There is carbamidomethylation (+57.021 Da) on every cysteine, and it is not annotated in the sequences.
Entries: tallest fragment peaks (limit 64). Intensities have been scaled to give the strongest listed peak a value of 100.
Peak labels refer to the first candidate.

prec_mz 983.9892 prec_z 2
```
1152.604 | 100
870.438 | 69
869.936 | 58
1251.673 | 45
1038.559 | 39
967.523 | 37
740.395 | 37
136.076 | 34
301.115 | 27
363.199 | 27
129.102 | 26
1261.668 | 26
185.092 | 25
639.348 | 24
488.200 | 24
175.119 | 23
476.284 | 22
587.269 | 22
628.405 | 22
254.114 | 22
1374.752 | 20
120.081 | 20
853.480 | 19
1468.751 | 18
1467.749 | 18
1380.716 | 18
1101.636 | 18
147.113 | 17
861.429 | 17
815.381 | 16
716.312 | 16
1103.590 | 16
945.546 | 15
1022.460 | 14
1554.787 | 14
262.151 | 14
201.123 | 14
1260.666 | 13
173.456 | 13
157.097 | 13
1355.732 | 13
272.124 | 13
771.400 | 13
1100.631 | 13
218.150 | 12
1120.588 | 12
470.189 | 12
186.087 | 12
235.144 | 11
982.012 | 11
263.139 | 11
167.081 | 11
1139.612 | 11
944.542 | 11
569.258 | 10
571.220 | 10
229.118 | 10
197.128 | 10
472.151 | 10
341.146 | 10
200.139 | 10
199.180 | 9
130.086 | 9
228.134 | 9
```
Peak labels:
- 175.119: y1
- 262.151: y2
- 363.199: y3
- 476.284: y4
- 639.348: y5
- 740.395: y6
- 853.480: y7
- 967.523: y8
- 1038.559: y9
- 1152.604: y10
- 1251.673: y11
- 1380.716: y12
- 1467.749: y13
- 1554.787: y14
- 869.936: y16^2
- 229.118: b2
- 587.269: b6
- 716.312: b7
- 815.381: b8
- 861.429: y16-17^2
- 569.258: b6-18
- 201.123: a2
- 157.097: internal PS-28
- 167.081: internal PS-18
- 185.092: internal PS
- 186.087: internal NA
- 200.139: internal NL-28
- 228.134: internal NL
- 254.114: internal PSS-18
- 272.124: internal PSS
- 488.200: internal PSSSE
- 136.076: immonium Y
- 870.438: y16^2 iso1
- 1468.751: y13 iso1
Hits:
  LDPSSSEVNANLTYLTSR (0.99)
Monoisotopic mass: 1965.9643 Da
Mass error: -0.3 ppm
Explained intensity: 67%
Bonds covered: 15 of 17
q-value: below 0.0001
Measured neutral mass: 1965.964 Da
Residues the ladder does not order: L1-D2, P3-S4

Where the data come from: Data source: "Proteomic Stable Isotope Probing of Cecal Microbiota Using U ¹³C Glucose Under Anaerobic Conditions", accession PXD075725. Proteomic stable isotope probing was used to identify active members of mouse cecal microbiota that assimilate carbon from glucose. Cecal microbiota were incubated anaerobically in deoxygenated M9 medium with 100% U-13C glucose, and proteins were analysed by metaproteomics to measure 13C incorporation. Experimental condition: organism: mouse cecal microbiota; treatment: 100% U-13C glucose labelling; medium: deoxygenated M9 medium with 0.3 g/L sodium thioglycolate; setting: anaerobic incubation. For digestion, trypsin was used. Which instrument and fragmentation? Orbitrap Fusion Lumos and HCD.